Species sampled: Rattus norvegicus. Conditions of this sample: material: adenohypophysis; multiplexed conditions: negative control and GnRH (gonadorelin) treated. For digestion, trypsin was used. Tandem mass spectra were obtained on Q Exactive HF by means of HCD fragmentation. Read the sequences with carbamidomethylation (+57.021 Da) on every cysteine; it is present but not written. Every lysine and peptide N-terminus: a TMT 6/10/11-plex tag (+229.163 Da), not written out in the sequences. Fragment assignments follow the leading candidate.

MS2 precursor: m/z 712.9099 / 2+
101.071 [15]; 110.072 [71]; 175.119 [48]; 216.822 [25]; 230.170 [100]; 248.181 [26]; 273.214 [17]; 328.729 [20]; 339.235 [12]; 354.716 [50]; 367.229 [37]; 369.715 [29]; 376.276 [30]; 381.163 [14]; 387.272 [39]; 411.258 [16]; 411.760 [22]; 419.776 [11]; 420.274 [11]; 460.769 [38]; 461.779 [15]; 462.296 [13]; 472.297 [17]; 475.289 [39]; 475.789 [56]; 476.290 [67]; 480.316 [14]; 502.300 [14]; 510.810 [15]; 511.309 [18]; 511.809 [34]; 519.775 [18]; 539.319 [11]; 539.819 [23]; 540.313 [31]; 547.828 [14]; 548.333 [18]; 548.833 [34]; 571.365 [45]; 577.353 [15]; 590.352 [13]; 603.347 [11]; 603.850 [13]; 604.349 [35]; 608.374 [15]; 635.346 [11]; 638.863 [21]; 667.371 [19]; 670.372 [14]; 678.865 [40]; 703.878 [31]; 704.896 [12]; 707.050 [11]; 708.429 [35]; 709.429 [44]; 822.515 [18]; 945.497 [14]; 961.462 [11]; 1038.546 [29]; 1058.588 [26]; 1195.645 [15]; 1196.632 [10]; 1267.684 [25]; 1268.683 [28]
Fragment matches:
imm. Q 101.071
imm. H 110.072
y1 175.119
whole tag 230.170
a1 339.235
b1 367.229
y3 387.272
b2 480.316
y4 502.300
b7²⁺ 519.775
b3 608.374
y8 945.497
b7 1038.546
y9 1058.588
Plausible peptides:
  HLQVSEDVIR (0.99)
Modifications: only the fixed ones
Calculated monoisotopic mass: 1423.7986 Da
Intensity explained: 28%
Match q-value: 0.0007